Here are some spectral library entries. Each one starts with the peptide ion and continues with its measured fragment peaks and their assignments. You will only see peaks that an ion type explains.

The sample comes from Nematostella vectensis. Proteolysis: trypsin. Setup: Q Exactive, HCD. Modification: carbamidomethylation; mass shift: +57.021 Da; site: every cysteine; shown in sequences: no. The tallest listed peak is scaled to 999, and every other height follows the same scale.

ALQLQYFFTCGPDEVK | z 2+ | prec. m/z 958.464
136.076 74 Y immonium
147.113 114 y1
157.134 337 a2
185.128 382 b2
214.155 118 int. LQ-CO
242.150 351 int. LQ
246.181 81 y2
285.191 43 a3
313.187 999 b3
342.128 43 int. PDE
357.212 60 y3-H2O
370.208 125 int. QLQ
375.224 56 y3
398.276 73 a4
405.213 55 int. LQY
426.271 279 b4
537.305 44 b5-NH3
554.331 96 b5
587.299 182 y5
644.324 379 y6
717.395 92 b6
787.322 50 y7-NH3
804.355 241 y7
857.397 70 y14-H2O++
905.402 435 y8
1052.470 472 y9
1199.539 598 y10
1362.602 682 y11
1472.652 55 y12-H2O
1473.638 228 y12-NH3
1490.662 273 y12
1603.746 220 y13
Conf.: 0.99

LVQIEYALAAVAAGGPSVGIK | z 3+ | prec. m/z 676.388
147.113 121 y1
185.165 276 a2
213.159 194 b2
242.150 145 int. AAV
242.186 293 y2-H2O
317.218 185 y3
341.218 197 b3
583.350 97 b5
600.372 168 y6
657.395 281 y7
714.412 999 y8
785.451 619 y9
817.443 249 b7
856.488 622 y10
930.526 250 b8
1001.562 203 b9
1072.601 209 b10
Conf.: 0.99

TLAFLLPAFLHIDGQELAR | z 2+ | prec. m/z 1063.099
187.145 36 a2
211.146 112 int. LP
215.139 163 b2
286.175 165 b3
332.195 74 int. LAF
415.232 84 b4-H2O
518.333 50 a5
528.318 216 b5-H2O
546.328 181 b5
641.405 62 b6-H2O
673.362 270 y6
733.891 222 y13++
788.391 41 y7
790.427 75 y14++
901.477 41 y8
1038.532 162 y9
1151.614 46 y10
1466.773 999 y13
Conf.: 0.99